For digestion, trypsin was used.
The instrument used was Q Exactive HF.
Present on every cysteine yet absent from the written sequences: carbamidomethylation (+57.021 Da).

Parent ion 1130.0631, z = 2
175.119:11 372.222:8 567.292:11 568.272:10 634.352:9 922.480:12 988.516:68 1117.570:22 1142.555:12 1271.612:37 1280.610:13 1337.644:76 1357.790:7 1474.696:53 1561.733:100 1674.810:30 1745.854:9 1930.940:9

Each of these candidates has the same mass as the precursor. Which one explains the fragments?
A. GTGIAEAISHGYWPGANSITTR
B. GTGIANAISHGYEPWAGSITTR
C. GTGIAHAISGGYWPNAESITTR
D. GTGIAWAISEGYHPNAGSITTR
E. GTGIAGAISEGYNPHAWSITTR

The peptide is GTGIANAISHGYEPWAGSITTR (B). The number of matched b and y ions is 2 for A, 14 for B, 6 for C, 3 for D and 2 for E.

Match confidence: very strong, 99%
Assigned peaks: 175.119 [y1]; 634.352 [y6]; 988.516 [y9]; 1117.570 [y10]; 1280.610 [y11]; 1337.644 [y12]; 1474.696 [y13]; 1561.733 [y14]; 1674.810 [y15]; 1745.854 [y16]; 1930.940 [y18]; 922.480 [b10]; 1142.555 [b12]; 1271.612 [b13]; 567.292 [b7-H2O]; 568.272 [b7-NH3]